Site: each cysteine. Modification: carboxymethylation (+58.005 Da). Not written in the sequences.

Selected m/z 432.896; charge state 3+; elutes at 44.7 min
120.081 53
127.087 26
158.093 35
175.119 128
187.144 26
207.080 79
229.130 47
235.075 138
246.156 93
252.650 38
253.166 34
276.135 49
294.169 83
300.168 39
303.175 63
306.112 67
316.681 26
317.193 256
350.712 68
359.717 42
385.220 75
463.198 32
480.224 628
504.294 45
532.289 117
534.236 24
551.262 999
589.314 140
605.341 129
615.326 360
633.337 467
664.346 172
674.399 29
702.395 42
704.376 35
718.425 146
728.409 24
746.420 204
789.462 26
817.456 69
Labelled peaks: [(175.119, "y1"), (246.156, "y2"), (317.193, "y3"), (480.224, "y4"), (551.262, "y5"), (276.135, "y5^2"), (664.346, "y6"), (385.220, "b3"), (532.289, "b4"), (633.337, "b5"), (746.420, "b6"), (817.456, "b7"), (158.093, "y1-17"), (229.130, "y2-17"), (300.168, "y3-17"), (463.198, "y4-17"), (534.236, "y5-17"), (253.166, "b2-17"), (127.087, "b2-17^2"), (615.326, "b5-18"), (728.409, "b6-18"), (504.294, "a4"), (605.341, "a5"), (718.425, "a6"), (789.462, "a7"), (207.080, "internal AM(+31.99)-28"), (235.075, "internal AM(+31.99)"), (306.112, "internal AM(+31.99)A"), (120.081, "imm F")]
ID: LRDFTLAM(+31.99)AAR (confidence 90%)
Backbone bonds with an ion: 8 of 10; Taxon: Sus scrofa; Precursor neutral mass: 1295.666 Da; Residues the ladder does not order: L1-D3

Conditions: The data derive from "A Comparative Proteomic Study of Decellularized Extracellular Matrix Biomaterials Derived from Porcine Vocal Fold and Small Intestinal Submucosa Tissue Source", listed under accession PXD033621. The sample was obtained from Sus scrofa. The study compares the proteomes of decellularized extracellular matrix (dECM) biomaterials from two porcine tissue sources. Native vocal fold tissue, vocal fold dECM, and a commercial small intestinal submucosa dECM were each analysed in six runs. Conditions of this sample: material: small intestinal submucosa; treatment: decellularized (commercial). Enzyme: trypsin. Instrument for these spectra: Orbitrap Fusion.